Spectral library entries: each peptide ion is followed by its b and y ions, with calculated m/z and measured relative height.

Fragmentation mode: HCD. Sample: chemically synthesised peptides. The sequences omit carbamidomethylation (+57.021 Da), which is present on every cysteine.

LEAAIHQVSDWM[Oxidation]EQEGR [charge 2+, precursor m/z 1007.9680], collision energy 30
232.140 18 y2
243.134 26 b2
314.171 76 b3
361.183 17 y3
385.208 100 b4
489.242 16 y4
498.292 21 b5
635.351 69 b6
759.326 90 y12^2
763.410 79 b7
862.478 25 b8
951.399 28 y7
1064.537 19 b10
1153.458 71 y9
1252.526 66 y10
1380.585 50 y11
1517.644 26 y12

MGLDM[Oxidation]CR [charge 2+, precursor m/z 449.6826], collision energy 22
175.119 2 y1
189.069 23 b2
299.110 1 y4^2
302.153 10 b3
335.150 5 y2
355.652 21 y5^2
384.162 12 y6^2
417.180 7 b4
482.185 14 y3
564.216 1 b5
597.212 49 y4
710.296 24 y5
767.317 100 y6

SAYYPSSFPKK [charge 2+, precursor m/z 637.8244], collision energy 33
147.113 4 y1
159.076 9 b2
275.208 3 y2
322.140 36 b3
372.261 36 y3
395.727 14 y7^2
477.258 3 y8^2
485.203 2 b4
519.329 5 y4
558.790 1 y9^2
582.256 2 b5
606.361 5 y5
693.393 11 y6
790.446 100 y7
953.509 22 y8
1116.572 9 y9

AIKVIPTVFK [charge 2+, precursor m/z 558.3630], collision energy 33
147.113 35 y1
185.128 9 b2
294.181 33 y2
313.223 6 b3
393.250 10 y3
412.292 28 b4
466.302 35 y8^2
494.297 2 y4
522.844 4 y9^2
525.376 9 b5
591.350 100 y5
704.434 55 y6
723.476 4 b7
803.503 56 y7
822.545 4 b8
931.598 40 y8

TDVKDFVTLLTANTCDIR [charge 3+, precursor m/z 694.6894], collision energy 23
175.119 12 y1
217.082 5 b2
288.203 21 y2
316.150 3 b3
332.658 1 y5^2
389.679 5 y6^2
403.230 6 y3
425.198 4 y7^2
444.245 2 b4
453.732 11 b8^2
475.722 24 y8^2
510.274 43 b9^2
532.264 19 y9^2
559.272 2 b5
563.261 22 y4
566.816 41 b10^2
588.806 6 y10^2
617.340 56 b11^2
639.330 2 y11^2
652.858 3 b12^2
664.308 29 y5
706.341 4 b6
709.880 4 b13^2
760.404 15 b14^2
778.351 89 y6
805.409 14 b7
849.388 69 y7
897.933 3 b16^2
906.457 34 b8
950.436 100 y8
954.475 1 b17^2
1019.541 60 b9
1063.520 20 y9
1132.625 21 b10
1233.672 3 b11
1277.652 1 y11
1304.710 1 b12

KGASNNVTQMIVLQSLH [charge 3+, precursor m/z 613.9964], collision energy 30
156.077 100 y1
186.124 1 b2
257.161 1 b3
269.161 35 y2
286.643 3 b6^2
299.171 3 y5^2
336.177 6 b7^2
344.193 2 b4
348.706 2 y6^2
356.193 13 y3
386.701 9 b8^2
405.248 1 y7^2
450.730 9 b9^2
458.236 3 b5
470.768 1 y8^2
484.251 13 y4
516.251 15 b10^2
572.279 18 b6
572.793 6 b11^2
597.336 32 y5
622.327 2 b12^2
671.347 16 b7
696.404 43 y6
772.395 7 b8
809.488 15 y7
856.443 1 y16^2
900.453 26 b9
940.528 9 y8
1031.494 20 b10
1144.578 4 b11
1169.635 2 y10

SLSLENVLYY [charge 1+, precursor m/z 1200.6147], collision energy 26
201.123 2 b2
288.155 3 b3
345.145 3 y2
401.239 3 b4
458.229 4 y3
530.282 8 b5
557.297 2 y4
644.325 18 b6
671.340 3 y5
743.393 100 b7
800.383 1 y6
856.477 43 b8
913.467 1 y7
1000.499 1 y8
1019.541 29 b9

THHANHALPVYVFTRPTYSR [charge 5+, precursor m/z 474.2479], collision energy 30
175.119 5 y1
239.114 6 b2
349.660 9 b6^2
360.190 3 b10^3
376.173 3 b3
385.178 28 b7^2
390.212 2 y6^2
440.735 21 y7^2
441.720 58 b8^2
490.246 17 b9^2
514.270 100 y8^2
539.781 26 b10^2
561.253 1 b5
563.804 52 y9^2
621.312 5 b11^2
623.315 17 y5
645.336 31 y10^2
694.870 2 y11^2
698.312 2 b6
743.396 2 y12^2
769.349 4 b7
779.416 6 y6
882.433 12 b8
1078.554 1 b10

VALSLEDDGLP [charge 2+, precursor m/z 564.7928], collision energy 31
116.071 100 y1
171.113 5 b2
284.197 2 b3
371.229 2 b4
484.313 2 b5
613.356 2 b6
843.409 2 b8
900.431 10 b9
1013.515 2 b10

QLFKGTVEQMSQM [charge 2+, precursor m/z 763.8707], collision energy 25
150.058 19 y1
242.150 50 b2
278.117 100 y2
365.149 86 y3
389.218 33 b3
452.250 9 b8^2
496.189 34 y4
516.280 66 b9^2
517.313 4 b4
574.335 5 b5
581.800 27 b10^2
624.248 24 y5
625.316 43 b11^2
675.382 12 b6
689.345 20 b12^2
699.841 4 y12^2
753.291 15 y6
774.451 28 b7
852.359 6 y7
903.493 47 b8
1010.428 8 y9
1031.552 64 b9
1138.523 33 y10
1162.593 64 b10
1249.625 51 b11
1285.592 32 y11

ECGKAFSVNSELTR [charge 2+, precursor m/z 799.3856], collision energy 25
175.119 6 y1
276.167 5 y2
290.081 16 b2
347.102 6 b3
389.251 6 y3
475.197 8 b4
546.234 25 b5
605.325 8 y5
626.338 15 y11^2
654.849 38 y12^2
693.302 17 b6
719.368 26 y6
734.864 34 y13^2
780.334 2 b7
818.437 21 y7
879.403 7 b8
905.469 65 y8
993.446 2 b9
1052.537 78 y9
1123.574 100 y10
1251.669 6 y11
1308.691 19 y12
1322.604 2 b12

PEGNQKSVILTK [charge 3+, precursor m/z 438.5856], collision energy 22
147.113 43 y1
227.103 17 b2
248.160 18 y2
327.664 12 b6^2
330.718 4 y6^2
361.245 10 y3
371.180 16 b7^2
394.766 6 y7^2
420.714 19 b8^2
474.329 24 y4
477.256 15 b9^2
526.226 14 b5
533.798 9 b10^2
544.327 81 y10^2
573.397 13 y5
584.322 8 b11^2
608.848 100 y11^2
654.321 11 b6
660.429 66 y6